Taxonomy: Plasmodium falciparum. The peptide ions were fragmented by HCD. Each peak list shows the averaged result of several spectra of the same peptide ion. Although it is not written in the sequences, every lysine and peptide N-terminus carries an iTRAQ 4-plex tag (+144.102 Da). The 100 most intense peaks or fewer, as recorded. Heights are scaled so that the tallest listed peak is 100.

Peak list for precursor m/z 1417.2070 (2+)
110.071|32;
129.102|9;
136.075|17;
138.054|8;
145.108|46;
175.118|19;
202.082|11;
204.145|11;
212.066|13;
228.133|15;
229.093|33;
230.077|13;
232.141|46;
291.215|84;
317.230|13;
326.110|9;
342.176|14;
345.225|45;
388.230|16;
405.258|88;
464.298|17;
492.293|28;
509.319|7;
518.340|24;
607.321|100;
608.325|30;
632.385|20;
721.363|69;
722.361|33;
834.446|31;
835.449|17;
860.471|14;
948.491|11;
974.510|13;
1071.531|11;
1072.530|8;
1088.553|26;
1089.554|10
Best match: SIFDNLNNDNINNINNNNNINK (confident)
Mods: only the fixed ones
Monoisotopic mass: 2832.3994 Da
Share of listed intensity explained: 89%
Cleavages seen: 14 of 21
Assignments: 145.108 -> intact tag | 202.082 -> DN-CO internal | 204.145 -> a1 | 228.133 -> NL internal | 229.093 -> NN internal | 230.077 -> DN internal | 232.141 -> b1 | 291.215 -> y1 | 317.230 -> a2 | 342.176 -> NLN internal | 345.225 -> b2 | 388.230 -> y2-NH3 | 405.258 -> y2 | 464.298 -> a3 | 492.293 -> b3 | 518.340 -> y3 | 607.321 -> b4 | 608.325 -> b4 M+1 | 632.385 -> y4 | 721.363 -> b5 | 722.361 -> b5 M+1 | 834.446 -> b6 | 835.449 -> b6 M+1 | 860.471 -> y6 | 948.491 -> b7 | 974.510 -> y7 | 1071.531 -> y8-NH3 | 1072.530 -> y8-NH3 M+1 | 1088.553 -> y8 | 1089.554 -> y8 M+1